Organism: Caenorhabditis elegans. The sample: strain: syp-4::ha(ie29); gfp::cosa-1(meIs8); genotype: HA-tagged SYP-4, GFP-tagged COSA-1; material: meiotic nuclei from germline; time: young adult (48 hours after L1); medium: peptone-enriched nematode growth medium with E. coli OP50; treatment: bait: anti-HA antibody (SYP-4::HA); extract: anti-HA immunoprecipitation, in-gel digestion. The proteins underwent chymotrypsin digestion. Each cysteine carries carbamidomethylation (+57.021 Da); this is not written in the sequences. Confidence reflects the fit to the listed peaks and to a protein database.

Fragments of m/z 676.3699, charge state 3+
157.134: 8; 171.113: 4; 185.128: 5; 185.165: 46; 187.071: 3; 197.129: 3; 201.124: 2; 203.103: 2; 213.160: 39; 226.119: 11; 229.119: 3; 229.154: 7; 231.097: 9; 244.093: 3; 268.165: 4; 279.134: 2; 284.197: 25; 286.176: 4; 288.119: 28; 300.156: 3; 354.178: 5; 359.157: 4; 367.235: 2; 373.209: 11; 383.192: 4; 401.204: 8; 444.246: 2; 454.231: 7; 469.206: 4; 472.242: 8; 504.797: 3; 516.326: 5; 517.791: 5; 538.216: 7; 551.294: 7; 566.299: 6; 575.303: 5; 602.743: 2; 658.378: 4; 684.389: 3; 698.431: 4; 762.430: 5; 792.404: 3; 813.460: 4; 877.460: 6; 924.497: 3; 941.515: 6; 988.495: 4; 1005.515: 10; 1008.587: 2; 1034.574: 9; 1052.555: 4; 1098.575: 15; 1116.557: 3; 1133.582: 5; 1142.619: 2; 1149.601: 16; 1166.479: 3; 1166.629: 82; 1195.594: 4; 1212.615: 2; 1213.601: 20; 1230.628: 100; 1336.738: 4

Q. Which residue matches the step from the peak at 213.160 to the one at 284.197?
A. Difference 71.037, in line with alanine (A) (residue mass 71.037).

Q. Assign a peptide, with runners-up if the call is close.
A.
1) IVAITEGIPQQDM[Oxidation]VRVKN, almost certain, 99%

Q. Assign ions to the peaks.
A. {"internal AI-CO": 157.134, "internal VA": 171.113, "internal AI": 185.128, "a2": 185.165, "internal EG": 187.071, "internal TE-CO": 203.103, "b2": 213.160, "internal PQ": 226.119, "internal TE": 231.097, "internal QD": 244.093, "internal GIP": 268.165, "b3": 284.197, "internal AIT": 286.176, "internal TEG": 288.119, "internal EGI": 300.156, "internal PQQ": 354.178, "y6-NH3++": 373.209, "internal ITEG": 401.204, "internal PQQD": 469.206, "y4": 516.326, "b7": 684.389, "y6-CH4SO": 698.431, "y6": 762.430, "y7-CH4SO": 813.460, "y7": 877.460, "y8-CH4SO": 941.515, "y8-NH3": 988.495, "y8": 1005.515, "y9-NH3": 1116.557, "y9": 1133.582, "y10-CH4SO": 1166.629, "y10-H2O": 1212.615, "y10-NH3": 1213.601, "y10": 1230.628, "y12-CH4SO": 1336.738}

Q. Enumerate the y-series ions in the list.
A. y4, y6, y7, y8, y9 and y10.

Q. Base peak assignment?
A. The peak at m/z 1230.628 is y10: the last 10 residues (PQQDMVRVKN), charge 1+.

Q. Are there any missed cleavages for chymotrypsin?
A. Missed cleavages: none.

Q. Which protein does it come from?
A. Succinate--CoA ligase [ADP/GDP-forming] subunit alpha, mitochondrial (sucl-2, O02642), residues 119 to 136.